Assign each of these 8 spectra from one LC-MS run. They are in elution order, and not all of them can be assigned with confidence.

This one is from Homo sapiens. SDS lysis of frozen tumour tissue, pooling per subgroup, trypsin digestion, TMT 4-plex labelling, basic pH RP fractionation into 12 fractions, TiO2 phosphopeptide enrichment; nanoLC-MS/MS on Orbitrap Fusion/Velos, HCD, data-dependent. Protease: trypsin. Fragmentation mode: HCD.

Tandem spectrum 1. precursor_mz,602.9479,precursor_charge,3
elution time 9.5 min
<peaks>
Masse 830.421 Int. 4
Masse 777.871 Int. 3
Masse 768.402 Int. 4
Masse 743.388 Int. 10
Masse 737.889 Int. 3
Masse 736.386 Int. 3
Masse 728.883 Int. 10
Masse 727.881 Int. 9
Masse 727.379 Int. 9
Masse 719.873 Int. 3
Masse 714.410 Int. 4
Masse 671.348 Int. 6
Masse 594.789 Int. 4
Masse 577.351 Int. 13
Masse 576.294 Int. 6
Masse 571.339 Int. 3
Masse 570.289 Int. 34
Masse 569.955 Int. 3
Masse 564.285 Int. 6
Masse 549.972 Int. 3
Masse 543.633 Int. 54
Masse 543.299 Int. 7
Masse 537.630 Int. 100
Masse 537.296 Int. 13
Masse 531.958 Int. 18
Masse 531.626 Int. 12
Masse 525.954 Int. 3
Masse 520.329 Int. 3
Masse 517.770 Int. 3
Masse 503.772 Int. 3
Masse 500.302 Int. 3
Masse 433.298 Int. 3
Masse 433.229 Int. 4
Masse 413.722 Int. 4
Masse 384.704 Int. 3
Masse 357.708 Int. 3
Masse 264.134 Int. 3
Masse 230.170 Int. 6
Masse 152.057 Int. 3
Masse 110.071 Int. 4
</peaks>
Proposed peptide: (tmt)-S(ph)ASRS(ph)GSAHGSGK(tmt)
Conf.: very low
Competing matches: (tmt)-S(ph)AS(ph)RSGSAHGSGK(tmt) - very low; (tmt)-S(ph)ASRSGS(ph)AHGSGK(tmt) - very low; (tmt)-SASRS(ph)GS(ph)AHGSGK(tmt) - very low
The peaks do not settle the modification site.
Observed mass: 1805.822 Da
Peak assignments, assuming the first:
<peaks>
Masse 830.421 Int. 4 unassigned
Masse 777.871 Int. 3 unassigned
Masse 768.402 Int. 4 unassigned
Masse 743.388 Int. 10 unassigned
Masse 737.889 Int. 3 unassigned
Masse 736.386 Int. 3 unassigned
Masse 728.883 Int. 10 unassigned
Masse 727.881 Int. 9 unassigned
Masse 727.379 Int. 9 unassigned
Masse 719.873 Int. 3 unassigned
Masse 714.410 Int. 4 y5
Masse 671.348 Int. 6 unassigned
Masse 594.789 Int. 4 unassigned
Masse 577.351 Int. 13 y4
Masse 576.294 Int. 6 unassigned
Masse 571.339 Int. 3 unassigned
Masse 570.289 Int. 34 precursor-98(3+)
Masse 569.955 Int. 3 unassigned
Masse 564.285 Int. 6 unassigned
Masse 549.972 Int. 3 unassigned
Masse 543.633 Int. 54 unassigned
Masse 543.299 Int. 7 unassigned
Masse 537.630 Int. 100 unassigned
Masse 537.296 Int. 13 unassigned
Masse 531.958 Int. 18 unassigned
Masse 531.626 Int. 12 unassigned
Masse 525.954 Int. 3 unassigned
Masse 520.329 Int. 3 y3
Masse 517.770 Int. 3 unassigned
Masse 503.772 Int. 3 unassigned
Masse 500.302 Int. 3 unassigned
Masse 433.298 Int. 3 y2
Masse 433.229 Int. 4 unassigned
Masse 413.722 Int. 4 unassigned
Masse 384.704 Int. 3 unassigned
Masse 357.708 Int. 3 y5(2+)
Masse 264.134 Int. 3 unassigned
Masse 230.170 Int. 6 tag ion
Masse 152.057 Int. 3 unassigned
Masse 110.071 Int. 4 immonium H
</peaks>

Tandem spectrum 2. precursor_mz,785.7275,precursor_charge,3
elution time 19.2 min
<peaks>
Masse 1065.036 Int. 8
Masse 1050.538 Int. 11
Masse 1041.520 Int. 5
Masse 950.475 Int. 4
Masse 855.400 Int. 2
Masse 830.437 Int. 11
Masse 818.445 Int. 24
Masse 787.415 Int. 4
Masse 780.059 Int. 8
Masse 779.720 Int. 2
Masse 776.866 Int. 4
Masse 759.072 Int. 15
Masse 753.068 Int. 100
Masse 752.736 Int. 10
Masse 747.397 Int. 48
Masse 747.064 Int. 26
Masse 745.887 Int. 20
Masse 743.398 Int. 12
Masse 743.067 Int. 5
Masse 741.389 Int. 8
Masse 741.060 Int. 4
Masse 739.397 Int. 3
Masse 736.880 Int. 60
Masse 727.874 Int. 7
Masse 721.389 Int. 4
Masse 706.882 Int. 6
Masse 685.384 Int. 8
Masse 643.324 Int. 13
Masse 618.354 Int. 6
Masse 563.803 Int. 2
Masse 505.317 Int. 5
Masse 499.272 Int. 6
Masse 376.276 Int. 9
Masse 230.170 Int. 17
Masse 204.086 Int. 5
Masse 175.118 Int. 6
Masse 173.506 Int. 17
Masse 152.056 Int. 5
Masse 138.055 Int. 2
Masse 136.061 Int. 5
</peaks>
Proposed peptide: (tmt)-SRPDRSS(ph)QGGSLPSEEK(tmt)
Conf.: low
Competing matches: (tmt)-SRPDRS(ph)SQGGSLPSEEK(tmt) - very low; (tmt)-SRPDRSSQGGS(ph)LPSEEK(tmt) - very low
The peaks do not settle the modification site.
Protein match: Secretogranin-1 (CHGB, P05060)
Observed mass: 2354.161 Da
Peak assignments, assuming the first:
<peaks>
Masse 1065.036 Int. 8 unassigned
Masse 1050.538 Int. 11 unassigned
Masse 1041.520 Int. 5 unassigned
Masse 950.475 Int. 4 unassigned
Masse 855.400 Int. 2 unassigned
Masse 830.437 Int. 11 unassigned
Masse 818.445 Int. 24 y5
Masse 787.415 Int. 4 unassigned
Masse 780.059 Int. 8 precursor-17(3+)
Masse 779.720 Int. 2 precursor-18(3+)
Masse 776.866 Int. 4 unassigned
Masse 759.072 Int. 15 unassigned
Masse 753.068 Int. 100 precursor-98(3+)
Masse 752.736 Int. 10 unassigned
Masse 747.397 Int. 48 unassigned
Masse 747.064 Int. 26 unassigned
Masse 745.887 Int. 20 unassigned
Masse 743.398 Int. 12 unassigned
Masse 743.067 Int. 5 unassigned
Masse 741.389 Int. 8 unassigned
Masse 741.060 Int. 4 unassigned
Masse 739.397 Int. 3 unassigned
Masse 736.880 Int. 60 unassigned
Masse 727.874 Int. 7 unassigned
Masse 721.389 Int. 4 y4
Masse 706.882 Int. 6 unassigned
Masse 685.384 Int. 8 b4
Masse 643.324 Int. 13 unassigned
Masse 618.354 Int. 6 unassigned
Masse 563.803 Int. 2 unassigned
Masse 505.317 Int. 5 y2
Masse 499.272 Int. 6 b7-98(2+)
Masse 376.276 Int. 9 y1
Masse 230.170 Int. 17 tag ion
Masse 204.086 Int. 5 unassigned
Masse 175.118 Int. 6 unassigned
Masse 173.506 Int. 17 unassigned
Masse 152.056 Int. 5 unassigned
Masse 138.055 Int. 2 unassigned
Masse 136.061 Int. 5 unassigned
</peaks>

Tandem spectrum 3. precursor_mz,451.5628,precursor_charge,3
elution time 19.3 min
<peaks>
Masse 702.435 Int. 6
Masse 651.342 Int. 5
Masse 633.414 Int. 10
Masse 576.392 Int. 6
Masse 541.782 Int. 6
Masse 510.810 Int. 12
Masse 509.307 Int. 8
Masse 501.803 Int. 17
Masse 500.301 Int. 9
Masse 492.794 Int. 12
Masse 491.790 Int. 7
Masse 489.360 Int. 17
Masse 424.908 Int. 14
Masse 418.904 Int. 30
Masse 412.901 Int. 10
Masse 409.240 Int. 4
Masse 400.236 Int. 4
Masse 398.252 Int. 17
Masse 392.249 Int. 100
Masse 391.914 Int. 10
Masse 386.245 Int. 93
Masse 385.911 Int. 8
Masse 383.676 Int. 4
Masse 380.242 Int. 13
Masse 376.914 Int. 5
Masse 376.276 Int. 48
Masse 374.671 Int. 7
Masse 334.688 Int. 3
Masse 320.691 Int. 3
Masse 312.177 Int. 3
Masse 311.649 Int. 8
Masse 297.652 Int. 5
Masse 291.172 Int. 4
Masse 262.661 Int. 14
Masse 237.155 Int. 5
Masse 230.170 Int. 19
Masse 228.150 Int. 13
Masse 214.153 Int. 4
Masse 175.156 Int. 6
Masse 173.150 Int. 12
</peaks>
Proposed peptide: (tmt)-S(ph)RS(ph)GSIK(tmt)
Conf.: high
Competing matches: nothing close
Molecular formula: C45[13C]8H97N13[15N]2O21P2
Error: -0.2 ppm
Share of listed intensity explained: 28%
Protein match: Serine/arginine-rich splicing factor 7 (SRSF7, Q16629)
Observed mass: 1351.667 Da
Stretches of unproven order: S1-S3
Peak assignments:
<peaks>
Masse 702.435 Int. 6 y5-98
Masse 651.342 Int. 5 unassigned
Masse 633.414 Int. 10 y4
Masse 576.392 Int. 6 y3
Masse 541.782 Int. 6 unassigned
Masse 510.810 Int. 12 unassigned
Masse 509.307 Int. 8 unassigned
Masse 501.803 Int. 17 unassigned
Masse 500.301 Int. 9 unassigned
Masse 492.794 Int. 12 unassigned
Masse 491.790 Int. 7 unassigned
Masse 489.360 Int. 17 y2
Masse 424.908 Int. 14 unassigned
Masse 418.904 Int. 30 precursor-98(3+)
Masse 412.901 Int. 10 unassigned
Masse 409.240 Int. 4 unassigned
Masse 400.236 Int. 4 unassigned
Masse 398.252 Int. 17 unassigned
Masse 392.249 Int. 100 unassigned
Masse 391.914 Int. 10 unassigned
Masse 386.245 Int. 93 unassigned
Masse 385.911 Int. 8 unassigned
Masse 383.676 Int. 4 b5-98(2+)
Masse 380.242 Int. 13 unassigned
Masse 376.914 Int. 5 unassigned
Masse 376.276 Int. 48 y1
Masse 374.671 Int. 7 unassigned
Masse 334.688 Int. 3 unassigned
Masse 320.691 Int. 3 unassigned
Masse 312.177 Int. 3 unassigned
Masse 311.649 Int. 8 b3-98(2+)
Masse 297.652 Int. 5 unassigned
Masse 291.172 Int. 4 unassigned
Masse 262.661 Int. 14 unassigned
Masse 237.155 Int. 5 unassigned
Masse 230.170 Int. 19 tag ion
Masse 228.150 Int. 13 b2-98(2+)
Masse 214.153 Int. 4 unassigned
Masse 175.156 Int. 6 unassigned
Masse 173.150 Int. 12 unassigned
</peaks>

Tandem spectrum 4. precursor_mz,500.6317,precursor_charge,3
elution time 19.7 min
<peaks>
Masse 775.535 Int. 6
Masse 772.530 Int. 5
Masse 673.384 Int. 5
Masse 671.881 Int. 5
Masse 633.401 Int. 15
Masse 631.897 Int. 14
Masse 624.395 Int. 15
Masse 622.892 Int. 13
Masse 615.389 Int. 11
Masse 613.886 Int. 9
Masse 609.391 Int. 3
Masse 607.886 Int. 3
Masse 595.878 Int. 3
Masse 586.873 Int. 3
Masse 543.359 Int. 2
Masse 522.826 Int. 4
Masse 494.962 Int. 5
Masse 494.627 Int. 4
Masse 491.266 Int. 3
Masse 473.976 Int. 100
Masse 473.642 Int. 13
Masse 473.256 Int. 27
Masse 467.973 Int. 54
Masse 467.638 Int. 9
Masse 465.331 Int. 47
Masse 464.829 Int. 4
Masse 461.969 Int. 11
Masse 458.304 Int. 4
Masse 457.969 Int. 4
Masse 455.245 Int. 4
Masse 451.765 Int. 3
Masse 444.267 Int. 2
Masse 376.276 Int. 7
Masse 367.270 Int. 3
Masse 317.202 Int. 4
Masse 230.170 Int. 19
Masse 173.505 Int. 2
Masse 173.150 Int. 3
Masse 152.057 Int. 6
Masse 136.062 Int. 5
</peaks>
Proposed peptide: (tmt)-SSS(ph)PVK(tmt)K(tmt)
Conf.: medium
Competing matches: (tmt)-SS(ph)SPVK(tmt)K(tmt) - very low
The peaks do not settle the modification site.
Observed mass: 1498.873 Da
Peak assignments, assuming the first:
<peaks>
Masse 775.535 Int. 6 unassigned
Masse 772.530 Int. 5 unassigned
Masse 673.384 Int. 5 unassigned
Masse 671.881 Int. 5 unassigned
Masse 633.401 Int. 15 unassigned
Masse 631.897 Int. 14 unassigned
Masse 624.395 Int. 15 unassigned
Masse 622.892 Int. 13 unassigned
Masse 615.389 Int. 11 unassigned
Masse 613.886 Int. 9 unassigned
Masse 609.391 Int. 3 unassigned
Masse 607.886 Int. 3 unassigned
Masse 595.878 Int. 3 unassigned
Masse 586.873 Int. 3 unassigned
Masse 543.359 Int. 2 y6-98(2+)
Masse 522.826 Int. 4 unassigned
Masse 494.962 Int. 5 precursor-17(3+)
Masse 494.627 Int. 4 precursor-18(3+)
Masse 491.266 Int. 3 unassigned
Masse 473.976 Int. 100 unassigned
Masse 473.642 Int. 13 unassigned
Masse 473.256 Int. 27 b3-98
Masse 467.973 Int. 54 precursor-98(3+)
Masse 467.638 Int. 9 unassigned
Masse 465.331 Int. 47 y4(2+)
Masse 464.829 Int. 4 unassigned
Masse 461.969 Int. 11 unassigned
Masse 458.304 Int. 4 unassigned
Masse 457.969 Int. 4 unassigned
Masse 455.245 Int. 4 unassigned
Masse 451.765 Int. 3 unassigned
Masse 444.267 Int. 2 unassigned
Masse 376.276 Int. 7 y1
Masse 367.270 Int. 3 y2(2+)
Masse 317.202 Int. 4 b1
Masse 230.170 Int. 19 tag ion
Masse 173.505 Int. 2 unassigned
Masse 173.150 Int. 3 unassigned
Masse 152.057 Int. 6 unassigned
Masse 136.062 Int. 5 unassigned
</peaks>

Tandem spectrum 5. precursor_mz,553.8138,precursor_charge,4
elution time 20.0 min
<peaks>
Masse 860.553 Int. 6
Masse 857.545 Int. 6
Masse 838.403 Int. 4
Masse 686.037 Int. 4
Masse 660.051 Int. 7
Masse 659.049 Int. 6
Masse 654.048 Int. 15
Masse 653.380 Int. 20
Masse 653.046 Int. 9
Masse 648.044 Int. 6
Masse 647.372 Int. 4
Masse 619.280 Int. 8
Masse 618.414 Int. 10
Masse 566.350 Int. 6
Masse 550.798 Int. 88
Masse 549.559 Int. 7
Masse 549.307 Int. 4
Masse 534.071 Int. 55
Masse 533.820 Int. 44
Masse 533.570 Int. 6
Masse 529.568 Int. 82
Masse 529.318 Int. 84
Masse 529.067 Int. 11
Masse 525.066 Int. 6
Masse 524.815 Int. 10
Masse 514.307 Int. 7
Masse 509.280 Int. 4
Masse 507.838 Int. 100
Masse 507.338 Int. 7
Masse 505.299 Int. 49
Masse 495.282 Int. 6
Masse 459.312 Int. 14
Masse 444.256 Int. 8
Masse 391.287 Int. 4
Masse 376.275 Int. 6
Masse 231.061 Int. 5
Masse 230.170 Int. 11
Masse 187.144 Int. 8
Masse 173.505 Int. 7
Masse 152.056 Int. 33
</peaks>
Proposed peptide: (tmt)-TVNSTRET(ph)PPK(tmt)SK(tmt)
Conf.: medium
Competing matches: (tmt)-TVNS(ph)TRETPPK(tmt)SK(tmt) - very low; (tmt)-T(ph)VNSTRETPPK(tmt)SK(tmt) - very low
The peaks do not settle the modification site.
Protein match: Heterochromatin protein 1-binding protein 3 (HP1BP3, Q5SSJ5)
Observed mass: 2211.226 Da
Peak assignments, assuming the first:
<peaks>
Masse 860.553 Int. 6 unassigned
Masse 857.545 Int. 6 unassigned
Masse 838.403 Int. 4 unassigned
Masse 686.037 Int. 4 unassigned
Masse 660.051 Int. 7 unassigned
Masse 659.049 Int. 6 unassigned
Masse 654.048 Int. 15 unassigned
Masse 653.380 Int. 20 unassigned
Masse 653.046 Int. 9 unassigned
Masse 648.044 Int. 6 unassigned
Masse 647.372 Int. 4 unassigned
Masse 619.280 Int. 8 unassigned
Masse 618.414 Int. 10 unassigned
Masse 566.350 Int. 6 unassigned
Masse 550.798 Int. 88 b8-98(2+)
Masse 549.559 Int. 7 precursor-17(4+)
Masse 549.307 Int. 4 precursor-18(4+)
Masse 534.071 Int. 55 unassigned
Masse 533.820 Int. 44 unassigned
Masse 533.570 Int. 6 unassigned
Masse 529.568 Int. 82 precursor-98(4+) 13C
Masse 529.318 Int. 84 precursor-98(4+)
Masse 529.067 Int. 11 unassigned
Masse 525.066 Int. 6 unassigned
Masse 524.815 Int. 10 unassigned
Masse 514.307 Int. 7 unassigned
Masse 509.280 Int. 4 b7(2+)
Masse 507.838 Int. 100 y5(2+)
Masse 507.338 Int. 7 unassigned
Masse 505.299 Int. 49 unassigned
Masse 495.282 Int. 6 unassigned
Masse 459.312 Int. 14 y4(2+)
Masse 444.256 Int. 8 unassigned
Masse 391.287 Int. 4 unassigned
Masse 376.275 Int. 6 y1
Masse 231.061 Int. 5 unassigned
Masse 230.170 Int. 11 tag ion
Masse 187.144 Int. 8 unassigned
Masse 173.505 Int. 7 unassigned
Masse 152.056 Int. 33 unassigned
</peaks>

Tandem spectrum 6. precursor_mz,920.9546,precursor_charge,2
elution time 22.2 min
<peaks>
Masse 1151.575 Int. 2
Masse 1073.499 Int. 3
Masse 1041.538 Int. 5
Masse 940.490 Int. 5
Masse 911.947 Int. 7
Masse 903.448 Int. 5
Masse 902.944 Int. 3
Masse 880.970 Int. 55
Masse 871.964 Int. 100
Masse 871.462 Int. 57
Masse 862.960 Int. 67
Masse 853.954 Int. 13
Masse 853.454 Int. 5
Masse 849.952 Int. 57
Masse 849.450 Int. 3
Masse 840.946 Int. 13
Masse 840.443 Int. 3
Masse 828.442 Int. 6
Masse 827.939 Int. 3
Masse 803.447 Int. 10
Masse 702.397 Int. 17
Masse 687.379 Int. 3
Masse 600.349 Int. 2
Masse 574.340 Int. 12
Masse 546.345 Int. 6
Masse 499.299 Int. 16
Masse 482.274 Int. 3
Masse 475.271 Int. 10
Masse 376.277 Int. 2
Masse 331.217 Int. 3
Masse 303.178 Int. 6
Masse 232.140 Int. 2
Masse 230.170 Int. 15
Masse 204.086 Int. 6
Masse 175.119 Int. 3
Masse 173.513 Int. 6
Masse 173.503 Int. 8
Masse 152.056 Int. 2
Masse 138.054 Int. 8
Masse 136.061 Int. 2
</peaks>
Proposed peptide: (tmt)-TGSVQTS(ph)PSSTPVAGR
Conf.: high
Competing matches: nothing close
Molecular formula: C70[13C]4H127N21[15N]O30P
Error: +0.9 ppm
Share of listed intensity explained: 52%
Protein match: Regulating synaptic membrane exocytosis protein 2 (RIMS2, Q9UQ26)
Observed mass: 1839.895 Da
Stretches of unproven order: G2-S3, P8-S9, P12-V13
Peak assignments:
<peaks>
Masse 1151.575 Int. 2 unassigned
Masse 1073.499 Int. 3 unassigned
Masse 1041.538 Int. 5 y11-98
Masse 940.490 Int. 5 y10-98
Masse 911.947 Int. 7 precursor-18(2+)
Masse 903.448 Int. 5 unassigned
Masse 902.944 Int. 3 unassigned
Masse 880.970 Int. 55 unassigned
Masse 871.964 Int. 100 precursor-98(2+)
Masse 871.462 Int. 57 y9
Masse 862.960 Int. 67 unassigned
Masse 853.954 Int. 13 unassigned
Masse 853.454 Int. 5 y9-18
Masse 849.952 Int. 57 unassigned
Masse 849.450 Int. 3 unassigned
Masse 840.946 Int. 13 unassigned
Masse 840.443 Int. 3 unassigned
Masse 828.442 Int. 6 unassigned
Masse 827.939 Int. 3 unassigned
Masse 803.447 Int. 10 b6
Masse 702.397 Int. 17 b5
Masse 687.379 Int. 3 y7
Masse 600.349 Int. 2 y6
Masse 574.340 Int. 12 b4
Masse 546.345 Int. 6 a4
Masse 499.299 Int. 16 y5
Masse 482.274 Int. 3 y5-17
Masse 475.271 Int. 10 b3
Masse 376.277 Int. 2 unassigned
Masse 331.217 Int. 3 b1
Masse 303.178 Int. 6 y3
Masse 232.140 Int. 2 y2
Masse 230.170 Int. 15 tag ion
Masse 204.086 Int. 6 unassigned
Masse 175.119 Int. 3 y1
Masse 173.513 Int. 6 unassigned
Masse 173.503 Int. 8 unassigned
Masse 152.056 Int. 2 unassigned
Masse 138.054 Int. 8 unassigned
Masse 136.061 Int. 2 unassigned
</peaks>

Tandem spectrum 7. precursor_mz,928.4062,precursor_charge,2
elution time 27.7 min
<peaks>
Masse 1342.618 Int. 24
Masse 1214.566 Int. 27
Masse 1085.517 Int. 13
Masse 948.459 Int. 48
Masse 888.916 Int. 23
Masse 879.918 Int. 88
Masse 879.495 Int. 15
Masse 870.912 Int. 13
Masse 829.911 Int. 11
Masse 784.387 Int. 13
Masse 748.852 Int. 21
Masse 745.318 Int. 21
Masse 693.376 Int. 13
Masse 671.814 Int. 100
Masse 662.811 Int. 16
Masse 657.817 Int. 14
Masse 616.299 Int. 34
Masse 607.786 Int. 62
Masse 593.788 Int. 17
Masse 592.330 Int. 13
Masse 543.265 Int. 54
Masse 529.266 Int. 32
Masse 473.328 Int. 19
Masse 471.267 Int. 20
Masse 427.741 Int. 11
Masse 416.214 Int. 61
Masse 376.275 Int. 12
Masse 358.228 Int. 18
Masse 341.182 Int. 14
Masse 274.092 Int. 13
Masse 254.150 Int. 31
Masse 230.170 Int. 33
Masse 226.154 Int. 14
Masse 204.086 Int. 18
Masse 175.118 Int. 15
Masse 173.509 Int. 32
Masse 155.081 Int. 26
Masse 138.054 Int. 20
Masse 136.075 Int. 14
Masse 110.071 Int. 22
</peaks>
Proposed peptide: (tmt)-QFSTAS(ph)DHEQPGVSG
Conf.: fairly high
Competing matches: nothing close
Molecular formula: C72[13C]4H116N20[15N]O31P
Error: -0.5 ppm
Share of listed intensity explained: 54%
Protein match: TBC1 domain family member 9B (TBC1D9B, Q66K14)
Observed mass: 1854.798 Da
Stretches of unproven order: F2-S3, A5-Q10, P11-G15
Peak assignments:
<peaks>
Masse 1342.618 Int. 24 b10-98
Masse 1214.566 Int. 27 b9-98
Masse 1085.517 Int. 13 b8-98
Masse 948.459 Int. 48 b7-98
Masse 888.916 Int. 23 unassigned
Masse 879.918 Int. 88 unassigned
Masse 879.495 Int. 15 unassigned
Masse 870.912 Int. 13 unassigned
Masse 829.911 Int. 11 unassigned
Masse 784.387 Int. 13 unassigned
Masse 748.852 Int. 21 b12-98(2+)
Masse 745.318 Int. 21 unassigned
Masse 693.376 Int. 13 b4
Masse 671.814 Int. 100 b10-98(2+)
Masse 662.811 Int. 16 unassigned
Masse 657.817 Int. 14 unassigned
Masse 616.299 Int. 34 unassigned
Masse 607.786 Int. 62 b9-98(2+)
Masse 593.788 Int. 17 unassigned
Masse 592.330 Int. 13 b3
Masse 543.265 Int. 54 b8-98(2+)
Masse 529.266 Int. 32 unassigned
Masse 473.328 Int. 19 unassigned
Masse 471.267 Int. 20 unassigned
Masse 427.741 Int. 11 unassigned
Masse 416.214 Int. 61 y5
Masse 376.275 Int. 12 unassigned
Masse 358.228 Int. 18 b1
Masse 341.182 Int. 14 internal PGVS
Masse 274.092 Int. 13 unassigned
Masse 254.150 Int. 31 internal PGV
Masse 230.170 Int. 33 tag ion
Masse 226.154 Int. 14 unassigned
Masse 204.086 Int. 18 unassigned
Masse 175.118 Int. 15 unassigned
Masse 173.509 Int. 32 unassigned
Masse 155.081 Int. 26 internal PG
Masse 138.054 Int. 20 unassigned
Masse 136.075 Int. 14 unassigned
Masse 110.071 Int. 22 immonium H
</peaks>

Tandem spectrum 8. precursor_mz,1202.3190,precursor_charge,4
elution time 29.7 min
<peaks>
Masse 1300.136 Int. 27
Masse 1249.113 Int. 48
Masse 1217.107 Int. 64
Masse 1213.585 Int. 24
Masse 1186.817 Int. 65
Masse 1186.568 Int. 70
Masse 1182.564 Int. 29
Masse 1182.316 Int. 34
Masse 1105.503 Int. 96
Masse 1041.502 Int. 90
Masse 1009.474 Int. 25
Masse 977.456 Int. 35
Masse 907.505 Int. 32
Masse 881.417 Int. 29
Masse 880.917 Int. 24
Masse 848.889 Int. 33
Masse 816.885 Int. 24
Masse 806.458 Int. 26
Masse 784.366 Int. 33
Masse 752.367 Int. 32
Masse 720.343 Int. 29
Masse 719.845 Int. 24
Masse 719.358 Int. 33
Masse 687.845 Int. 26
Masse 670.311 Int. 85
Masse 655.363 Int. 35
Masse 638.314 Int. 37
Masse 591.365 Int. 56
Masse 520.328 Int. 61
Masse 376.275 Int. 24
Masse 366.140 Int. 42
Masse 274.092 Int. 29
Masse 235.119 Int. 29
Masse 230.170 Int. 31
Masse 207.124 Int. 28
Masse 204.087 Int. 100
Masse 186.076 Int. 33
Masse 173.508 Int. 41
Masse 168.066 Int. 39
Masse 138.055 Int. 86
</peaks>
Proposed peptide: (tmt)-M(ox)QVDQEEPHVEEQQQQTPAENK(tmt)AESEEM(ox)ETSQAGSK(tmt)
Conf.: fairly high
Competing matches: nothing close
Molecular formula: C188[13C]12H320N51[15N]3O78S2
Error: -0.4 ppm
Share of listed intensity explained: 47%
Protein match: Heat shock 70 kDa protein 4 (HSPA4, P34932)
Observed mass: 4805.247 Da
Stretches of unproven order: M1-D4, Q5-E7, P8-H9, Q13-T17, P18-E29, S31-Q32, G34-S35
Peak assignments:
<peaks>
Masse 1300.136 Int. 27 unassigned
Masse 1249.113 Int. 48 y19(2+)
Masse 1217.107 Int. 64 y19-64(2+)
Masse 1213.585 Int. 24 unassigned
Masse 1186.817 Int. 65 unassigned
Masse 1186.568 Int. 70 unassigned
Masse 1182.564 Int. 29 unassigned
Masse 1182.316 Int. 34 unassigned
Masse 1105.503 Int. 96 b7
Masse 1041.502 Int. 90 b7-64
Masse 1009.474 Int. 25 unassigned
Masse 977.456 Int. 35 unassigned
Masse 907.505 Int. 32 y7
Masse 881.417 Int. 29 unassigned
Masse 880.917 Int. 24 unassigned
Masse 848.889 Int. 33 b12(2+)
Masse 816.885 Int. 24 unassigned
Masse 806.458 Int. 26 y6
Masse 784.366 Int. 33 b11(2+)
Masse 752.367 Int. 32 unassigned
Masse 720.343 Int. 29 b10(2+) 13C
Masse 719.845 Int. 24 b10(2+)
Masse 719.358 Int. 33 b4
Masse 687.845 Int. 26 unassigned
Masse 670.311 Int. 85 b9(2+)
Masse 655.363 Int. 35 b4-64
Masse 638.314 Int. 37 unassigned
Masse 591.365 Int. 56 y4
Masse 520.328 Int. 61 y3
Masse 376.275 Int. 24 y1
Masse 366.140 Int. 42 unassigned
Masse 274.092 Int. 29 unassigned
Masse 235.119 Int. 29 unassigned
Masse 230.170 Int. 31 tag ion
Masse 207.124 Int. 28 unassigned
Masse 204.087 Int. 100 unassigned
Masse 186.076 Int. 33 unassigned
Masse 173.508 Int. 41 unassigned
Masse 168.066 Int. 39 unassigned
Masse 138.055 Int. 86 unassigned
</peaks>